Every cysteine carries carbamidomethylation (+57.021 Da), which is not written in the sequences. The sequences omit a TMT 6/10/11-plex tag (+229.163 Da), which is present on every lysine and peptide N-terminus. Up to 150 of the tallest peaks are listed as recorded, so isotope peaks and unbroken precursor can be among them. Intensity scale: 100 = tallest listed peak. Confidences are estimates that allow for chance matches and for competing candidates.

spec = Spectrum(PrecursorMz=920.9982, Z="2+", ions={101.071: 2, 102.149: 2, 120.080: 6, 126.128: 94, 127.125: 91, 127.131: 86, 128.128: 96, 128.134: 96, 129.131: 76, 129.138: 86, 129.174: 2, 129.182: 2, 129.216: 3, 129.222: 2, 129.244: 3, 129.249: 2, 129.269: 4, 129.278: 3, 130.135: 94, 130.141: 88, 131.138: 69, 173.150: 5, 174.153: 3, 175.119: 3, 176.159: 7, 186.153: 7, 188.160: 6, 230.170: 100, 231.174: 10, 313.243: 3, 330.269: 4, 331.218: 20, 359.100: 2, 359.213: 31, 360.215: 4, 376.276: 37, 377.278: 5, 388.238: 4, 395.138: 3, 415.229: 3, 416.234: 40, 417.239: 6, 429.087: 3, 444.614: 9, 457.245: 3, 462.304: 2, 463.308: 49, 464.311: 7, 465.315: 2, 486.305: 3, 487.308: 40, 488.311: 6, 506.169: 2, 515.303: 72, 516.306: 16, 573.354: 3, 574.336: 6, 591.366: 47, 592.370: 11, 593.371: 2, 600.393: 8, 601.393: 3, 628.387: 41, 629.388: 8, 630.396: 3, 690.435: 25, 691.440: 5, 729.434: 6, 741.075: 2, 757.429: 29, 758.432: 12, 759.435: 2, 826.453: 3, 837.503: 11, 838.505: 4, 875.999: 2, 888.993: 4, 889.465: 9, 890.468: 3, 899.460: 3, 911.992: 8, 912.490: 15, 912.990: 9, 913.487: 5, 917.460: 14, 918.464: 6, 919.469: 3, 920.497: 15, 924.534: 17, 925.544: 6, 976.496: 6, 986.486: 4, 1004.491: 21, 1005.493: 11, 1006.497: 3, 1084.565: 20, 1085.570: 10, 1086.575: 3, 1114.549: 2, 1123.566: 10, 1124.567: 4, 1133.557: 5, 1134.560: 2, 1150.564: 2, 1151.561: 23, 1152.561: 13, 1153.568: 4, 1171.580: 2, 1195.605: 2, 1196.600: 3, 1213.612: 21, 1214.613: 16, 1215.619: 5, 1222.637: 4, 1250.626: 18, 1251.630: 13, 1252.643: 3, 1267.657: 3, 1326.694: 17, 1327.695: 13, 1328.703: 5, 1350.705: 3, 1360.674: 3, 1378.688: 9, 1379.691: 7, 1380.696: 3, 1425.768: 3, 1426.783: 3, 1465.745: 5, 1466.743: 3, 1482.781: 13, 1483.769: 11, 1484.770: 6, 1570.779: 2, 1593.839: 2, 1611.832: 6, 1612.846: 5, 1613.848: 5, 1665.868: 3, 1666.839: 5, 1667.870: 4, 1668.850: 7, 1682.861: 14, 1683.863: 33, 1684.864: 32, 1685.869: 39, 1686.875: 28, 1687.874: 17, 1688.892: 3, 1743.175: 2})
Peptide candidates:
  EGVIECSFVQSK (firm, 99%)
Formula: C75[13C]8H135N17[15N]2O25S | Error: +0.7 ppm | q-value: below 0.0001 | Residues the ladder does not order: none
What each peak is: 376.28 [y1], 463.31 [y2], 591.37 [y3], 690.44 [y4], 837.50 [y5], 924.53 [y6], 1084.57 [y7], 1213.61 [y8], 1326.69 [y9], 1425.77 [y10], 1482.78 [y11], 359.21 [b1], 416.23 [b2], 515.30 [b3], 628.39 [b4], 757.43 [b5], 917.46 [b6], 1004.49 [b7], 1151.56 [b8], 1250.63 [b9], 1378.69 [b10], 573.35 [y3-H2O], 574.34 [y3-NH3], 1195.61 [y8-H2O], 986.49 [b7-H2O], 1133.56 [b8-H2O], 1360.67 [b10-H2O], 331.22 [a1], 388.24 [a2], 487.31 [a3], 600.39 [a4], 729.43 [a5], 889.47 [a6], 976.50 [a7], 1123.57 [a8], 1222.64 [a9], 911.99 [p-H2O++], 912.49 [p-NH3++], 395.14 [internal CSF], 101.07 [imm(Q)], 120.08 [imm(F)], 230.17 [tag ion], 126.13 [tag reporter], 127.13 [tag reporter], 127.13 [tag reporter], 128.13 [tag reporter], 128.13 [tag reporter], 129.13 [tag reporter], 129.14 [tag reporter], 130.14 [tag reporter], 130.14 [tag reporter], 131.14 [tag reporter], 231.17 [tag ion 13C], 360.22 [b1 13C], 377.28 [y1 13C], 417.24 [b2 13C], 464.31 [y2 13C], 465.32 [y2 13C2], 488.31 [a3 13C], 516.31 [b3 13C], 592.37 [y3 13C], 593.37 [y3 13C2], 601.39 [a4 13C], 629.39 [b4 13C], 630.40 [b4 13C2], 691.44 [y4 13C], 758.43 [b5 13C], 759.44 [b5 13C2], 838.51 [y5 13C], 890.47 [a6 13C], 912.99 [p-NH3++ 13C], 913.49 [p-NH3++ 13C2], 918.46 [b6 13C], 919.47 [b6 13C2], 925.54 [y6 13C], 1005.49 [b7 13C], 1006.50 [b7 13C2], 1085.57 [y7 13C], 1086.58 [y7 13C2], 1124.57 [a8 13C], 1134.56 [b8-H2O 13C], 1152.56 [b8 13C], 1153.57 [b8 13C2], 1196.60 [y8-H2O 13C], 1214.61 [y8 13C], 1215.62 [y8 13C2], 1251.63 [b9 13C], 1252.64 [b9 13C2], 1327.70 [y9 13C], 1328.70 [y9 13C2], 1379.69 [b10 13C], 1380.70 [b10 13C2], 1426.78 [y10 13C]

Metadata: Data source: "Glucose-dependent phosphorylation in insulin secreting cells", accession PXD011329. This sample is of Rattus norvegicus origin. Digestion protease: trypsin. The peptides were measured on LTQ Orbitrap Elite.